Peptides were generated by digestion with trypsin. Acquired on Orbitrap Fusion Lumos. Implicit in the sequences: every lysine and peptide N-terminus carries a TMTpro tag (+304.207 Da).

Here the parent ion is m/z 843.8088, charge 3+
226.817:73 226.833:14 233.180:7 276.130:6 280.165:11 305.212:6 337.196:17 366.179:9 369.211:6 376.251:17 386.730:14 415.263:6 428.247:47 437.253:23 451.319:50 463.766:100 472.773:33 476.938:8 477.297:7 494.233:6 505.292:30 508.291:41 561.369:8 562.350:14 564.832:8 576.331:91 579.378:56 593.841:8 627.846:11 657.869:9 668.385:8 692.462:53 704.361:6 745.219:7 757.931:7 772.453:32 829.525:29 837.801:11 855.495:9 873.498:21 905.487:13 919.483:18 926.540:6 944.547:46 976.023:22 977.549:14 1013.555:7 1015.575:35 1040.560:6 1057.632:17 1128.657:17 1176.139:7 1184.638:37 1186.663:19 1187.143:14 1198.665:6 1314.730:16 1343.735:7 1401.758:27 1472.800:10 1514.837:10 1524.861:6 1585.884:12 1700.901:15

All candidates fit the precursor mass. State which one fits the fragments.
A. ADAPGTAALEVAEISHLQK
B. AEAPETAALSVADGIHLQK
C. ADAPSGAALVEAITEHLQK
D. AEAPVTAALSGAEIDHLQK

Option D: AEAPVTAALSGAEIDHLQK. Number of matched b and y ions: 9 for A, 12 for B, 9 for C and 29 for D.

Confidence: almost certain, 99%
Peak identities: cleaved tag at 305.212 | IDH internal at 366.179 | APVT internal at 369.211 | b1 at 376.251 | y4²⁺ at 415.263 | y1 at 451.319 | y5-H2O²⁺ at 463.766 | y5²⁺ at 472.773 | a2 at 477.297 | DHLQ internal at 494.233 | b2 at 505.292 | y2-H2O at 561.369 | y2-NH3 at 562.350 | b3 at 576.331 | y2 at 579.378 | y7²⁺ at 593.841 | y9²⁺ at 657.869 | y3 at 692.462 | y11²⁺ at 757.931 | b5 at 772.453 | y4 at 829.525 | precursor-H2O³⁺ at 837.801 | b6-H2O at 855.495 | b6 at 873.498 | b16²⁺ at 919.483 | b7 at 944.547 | b17²⁺ at 976.023 | y16²⁺ at 977.549 | b8 at 1015.575 | y6 at 1057.632 | b9 at 1128.657 | y7 at 1186.663 | y9 at 1314.730 | b12 at 1343.735 | y10 at 1401.758 | b13 at 1472.800 | y11 at 1514.837 | b14 at 1585.884 | b15 at 1700.901